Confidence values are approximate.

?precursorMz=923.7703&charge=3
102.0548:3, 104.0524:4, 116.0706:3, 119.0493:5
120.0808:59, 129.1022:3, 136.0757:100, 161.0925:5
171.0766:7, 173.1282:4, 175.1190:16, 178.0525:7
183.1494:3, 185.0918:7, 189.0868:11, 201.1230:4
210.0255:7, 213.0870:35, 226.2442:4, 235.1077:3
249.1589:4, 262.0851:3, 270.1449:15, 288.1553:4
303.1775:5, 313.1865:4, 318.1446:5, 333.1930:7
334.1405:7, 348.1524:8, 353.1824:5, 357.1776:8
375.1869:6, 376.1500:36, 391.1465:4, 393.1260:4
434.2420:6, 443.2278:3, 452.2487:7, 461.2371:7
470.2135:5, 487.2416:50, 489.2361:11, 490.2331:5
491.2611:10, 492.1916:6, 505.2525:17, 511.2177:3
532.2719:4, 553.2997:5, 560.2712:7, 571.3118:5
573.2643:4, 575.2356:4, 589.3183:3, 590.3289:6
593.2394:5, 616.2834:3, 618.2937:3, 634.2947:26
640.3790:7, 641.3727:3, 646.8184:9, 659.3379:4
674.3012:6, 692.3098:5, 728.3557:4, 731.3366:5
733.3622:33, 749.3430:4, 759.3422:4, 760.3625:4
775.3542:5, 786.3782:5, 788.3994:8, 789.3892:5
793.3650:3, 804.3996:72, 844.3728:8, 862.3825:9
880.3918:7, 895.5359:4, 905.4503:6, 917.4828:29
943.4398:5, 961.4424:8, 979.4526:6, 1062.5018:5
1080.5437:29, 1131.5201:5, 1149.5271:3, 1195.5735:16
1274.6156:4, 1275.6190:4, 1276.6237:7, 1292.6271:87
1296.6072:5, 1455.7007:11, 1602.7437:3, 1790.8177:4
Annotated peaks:
| m/z | ion |
|---|---|
| 175.12 | y1+ |
| 303.18 | y2+ |
| 505.25 | y3+ |
| 634.29 | y4+ |
| 733.36 | y5+ |
| 804.40 | y6+ |
| 917.48 | y7+ |
| 1080.54 | y8+ |
| 1195.57 | y9+ |
| 1292.63 | y10+ |
| 646.82 | y10++ |
| 1455.70 | y11+ |
| 728.36 | y11++ |
| 1602.74 | y12+ |
| 189.09 | b2+ |
| 288.16 | b3+ |
| 375.19 | b4+ |
| 589.32 | b6+ |
| 749.34 | b7+ |
| 880.39 | b8+ |
| 979.45 | b9+ |
| 487.24 | y3-H2O+ |
| 616.28 | y4-H2O+ |
| 1274.62 | y10-H2O+ |
| 793.37 | y12-NH3++ |
| 171.08 | b2-H2O+ |
| 270.14 | b3-H2O+ |
| 357.18 | b4-H2O+ |
| 571.31 | b6-H2O+ |
| 731.34 | b7-H2O+ |
| 862.38 | b8-H2O+ |
| 961.44 | b9-H2O+ |
| 1062.50 | b10-H2O+ |
| 1149.53 | b11-H2O+ |
| 1296.61 | b12-H2O+ |
| 161.09 | a2+ |
| 173.13 | int TV-CO |
| 185.09 | int PD-CO |
| 201.12 | int TV |
| 213.09 | int PD |
| 235.11 | int SF |
| 262.09 | int TC[Carbamidomethyl] |
| 376.15 | int YPD |
| 391.15 | int C[Carbamidomethyl]MV |
| 393.13 | int TC[Carbamidomethyl]M |
| 489.24 | int PDYI |
| 492.19 | int TC[Carbamidomethyl]MV |
| 560.27 | int PDYIA |
| 659.34 | int PDYIAV |
| 102.05 | immonium E |
| 104.05 | immonium M |
| 120.08 | immonium F |
| 136.08 | immonium Y |
| 1275.62 | y10-H2O+ M+1 |
Peptide: STVSLTC[Carbamidomethyl]MVTSFYPDYIAVEW[Oxidation]QR
Match confidence: 90%
Close rivals: nothing close
PTMs: carbamidomethylation on C7 and oxidation on W21
Elemental formula: C124H185N29O39S2
Mass error: +2.3 ppm
Bond coverage: 19 of 22
Observed mass: 2768.289 Da

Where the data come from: The protease here was trypsin. Mass spectrometer used: Orbitrap Exploris 480.